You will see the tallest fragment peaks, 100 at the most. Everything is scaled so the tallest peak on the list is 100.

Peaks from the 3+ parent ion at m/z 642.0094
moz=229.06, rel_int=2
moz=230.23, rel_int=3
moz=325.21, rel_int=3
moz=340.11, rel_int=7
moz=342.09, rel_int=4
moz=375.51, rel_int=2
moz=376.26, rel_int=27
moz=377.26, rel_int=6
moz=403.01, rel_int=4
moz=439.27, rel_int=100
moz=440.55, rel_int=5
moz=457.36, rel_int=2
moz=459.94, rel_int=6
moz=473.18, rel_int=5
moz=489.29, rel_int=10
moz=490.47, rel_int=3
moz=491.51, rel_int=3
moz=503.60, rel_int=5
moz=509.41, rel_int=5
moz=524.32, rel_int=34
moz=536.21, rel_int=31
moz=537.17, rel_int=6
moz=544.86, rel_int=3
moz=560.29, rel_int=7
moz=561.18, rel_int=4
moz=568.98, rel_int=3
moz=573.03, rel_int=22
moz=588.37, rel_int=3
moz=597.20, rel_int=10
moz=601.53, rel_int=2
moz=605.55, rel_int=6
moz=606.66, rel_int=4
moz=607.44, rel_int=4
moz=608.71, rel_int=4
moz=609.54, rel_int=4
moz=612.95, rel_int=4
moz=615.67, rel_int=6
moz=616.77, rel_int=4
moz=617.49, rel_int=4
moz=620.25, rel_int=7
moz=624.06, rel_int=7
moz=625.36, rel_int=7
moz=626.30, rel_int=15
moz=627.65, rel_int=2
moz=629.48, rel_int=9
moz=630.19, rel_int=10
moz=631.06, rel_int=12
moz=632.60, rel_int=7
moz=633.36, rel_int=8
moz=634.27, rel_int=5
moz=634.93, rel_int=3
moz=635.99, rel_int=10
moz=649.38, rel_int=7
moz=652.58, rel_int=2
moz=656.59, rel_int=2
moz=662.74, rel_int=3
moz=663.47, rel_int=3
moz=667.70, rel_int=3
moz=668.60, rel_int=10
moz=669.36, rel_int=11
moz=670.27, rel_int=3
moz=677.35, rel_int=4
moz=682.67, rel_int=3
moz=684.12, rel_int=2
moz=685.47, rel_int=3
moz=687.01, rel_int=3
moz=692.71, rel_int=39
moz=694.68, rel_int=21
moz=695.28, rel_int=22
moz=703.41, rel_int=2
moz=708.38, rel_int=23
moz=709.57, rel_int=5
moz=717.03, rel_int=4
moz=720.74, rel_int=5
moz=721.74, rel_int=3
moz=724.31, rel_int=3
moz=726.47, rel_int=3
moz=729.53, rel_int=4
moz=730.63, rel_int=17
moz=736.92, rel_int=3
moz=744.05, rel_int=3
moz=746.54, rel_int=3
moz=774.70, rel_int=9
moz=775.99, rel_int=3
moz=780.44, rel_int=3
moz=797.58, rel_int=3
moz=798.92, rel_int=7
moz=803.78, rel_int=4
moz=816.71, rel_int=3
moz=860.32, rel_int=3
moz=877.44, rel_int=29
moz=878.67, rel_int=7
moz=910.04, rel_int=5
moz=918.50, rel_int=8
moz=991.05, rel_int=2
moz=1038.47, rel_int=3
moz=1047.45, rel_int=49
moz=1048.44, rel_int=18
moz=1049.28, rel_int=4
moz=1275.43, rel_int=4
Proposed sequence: (+229.16)-MAEFPLEPMLC(+57.02)K(+229.16)
Match confidence: confident
Mods: a TMT 6/10/11-plex tag on the N-terminus, carbamidomethylation on C11 and a TMT 6/10/11-plex tag on K12; Chemical formula: C81[13C]8H144N16[15N]2O22S3; Bond coverage: 8 of 11; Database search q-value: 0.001; Observed mass: 1923.006 Da; Order not fixed by the main ion series: M1-F4
Peak labels: {"376.26": "y1", "536.21": "y2", "649.38": "y3", "780.44": "y4", "877.44": "y5", "439.27": "y5^2", "560.29": "y7^2", "708.38": "b4", "918.50": "b6", "1047.45": "b7", "524.32": "b7^2", "573.03": "b8^2", "695.28": "b10^2", "774.70": "b11^2", "629.48": "b9-H2O^2", "635.99": "precursor-H2O^3", "377.26": "y1 iso1", "537.17": "y2 iso1", "709.57": "b4 iso1", "1048.44": "b7 iso1"}

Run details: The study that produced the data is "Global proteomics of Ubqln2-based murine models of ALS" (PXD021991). The study's record names Homo sapiens and Mus musculus. Conditions of this sample: material: hippocampus; tmt channels: Ubqln2 knockout and wild type littermates mixed; method: TMT10-plex SPS-MS3, Orbitrap Fusion; fraction: 1. Cleaved with trypsin. How were the ions fragmented? By CID. MS2 resolution: low (0.5 m/z tolerance).